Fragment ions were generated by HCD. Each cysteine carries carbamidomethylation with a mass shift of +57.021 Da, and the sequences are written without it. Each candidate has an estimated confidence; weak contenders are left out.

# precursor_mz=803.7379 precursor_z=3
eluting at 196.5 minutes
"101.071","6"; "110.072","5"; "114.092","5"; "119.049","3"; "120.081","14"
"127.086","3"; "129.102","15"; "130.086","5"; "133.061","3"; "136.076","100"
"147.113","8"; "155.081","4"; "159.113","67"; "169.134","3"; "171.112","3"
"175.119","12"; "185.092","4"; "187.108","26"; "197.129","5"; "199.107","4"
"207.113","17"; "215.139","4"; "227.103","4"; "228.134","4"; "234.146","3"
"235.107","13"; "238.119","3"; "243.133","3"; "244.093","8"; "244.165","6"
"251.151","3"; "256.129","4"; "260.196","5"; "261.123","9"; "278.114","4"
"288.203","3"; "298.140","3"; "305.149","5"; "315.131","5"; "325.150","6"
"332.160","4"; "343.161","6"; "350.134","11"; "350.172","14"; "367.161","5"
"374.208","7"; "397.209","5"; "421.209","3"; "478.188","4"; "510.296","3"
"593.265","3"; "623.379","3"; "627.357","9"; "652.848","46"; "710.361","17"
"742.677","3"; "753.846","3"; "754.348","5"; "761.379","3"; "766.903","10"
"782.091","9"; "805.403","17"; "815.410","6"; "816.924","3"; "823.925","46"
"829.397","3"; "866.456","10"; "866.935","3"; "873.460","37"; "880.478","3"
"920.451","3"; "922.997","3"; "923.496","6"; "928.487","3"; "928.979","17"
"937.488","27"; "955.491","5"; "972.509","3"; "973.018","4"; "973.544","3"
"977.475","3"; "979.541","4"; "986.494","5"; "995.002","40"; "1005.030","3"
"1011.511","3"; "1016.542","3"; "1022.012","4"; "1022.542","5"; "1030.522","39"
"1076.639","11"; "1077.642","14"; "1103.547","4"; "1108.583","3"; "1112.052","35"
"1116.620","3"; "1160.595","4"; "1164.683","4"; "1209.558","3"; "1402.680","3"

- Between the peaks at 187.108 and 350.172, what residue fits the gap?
  The separation is 163.064, consistent with tyrosine (Y) at residue mass 163.063.

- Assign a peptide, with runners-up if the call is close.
  1. SVYADQVNIDYLMNRPQNLR (0.99)

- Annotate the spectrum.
  101.071 is immonium Q, 136.076 is immonium Y, 159.113 is a2, 175.119 is y1, 187.108 is b2, 207.113 is internal-YA-CO, 228.134 is internal-QV, 235.107 is internal-YA, 244.093 is internal-DQ, 288.203 is y2, 315.131 is internal-ADQ, 332.160 is b3-H2O, 343.161 is internal-DQV, 350.134 is internal-YAD, 350.172 is b3, 421.209 is b4, 627.357 is y5, 652.848 is y10++, 710.361 is y11++, 766.903 is y12++, 815.410 is y13-NH3++, 823.925 is y13++, 873.460 is y14++, 880.478 is y7-NH3, 928.487 is y15-H2O++, 928.979 is y15-NH3++, 937.488 is y15++, 986.494 is y16-NH3++, 995.002 is y16++, 1011.511 is y8-NH3, 1022.012 is y17-NH3++, 1030.522 is y17++, 1103.547 is y18-NH3++, 1112.052 is y18++, 1402.680 is y11-NH3

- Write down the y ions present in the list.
  y1, y2, y5, y10, y11, y12, y13, y14, y15, y16, y17 and y18.

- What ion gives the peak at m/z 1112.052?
  m/z 1112.052 is assigned as y18++, that is, the last 18 residues (YADQVNIDYLMNRPQNLR), charge 2+.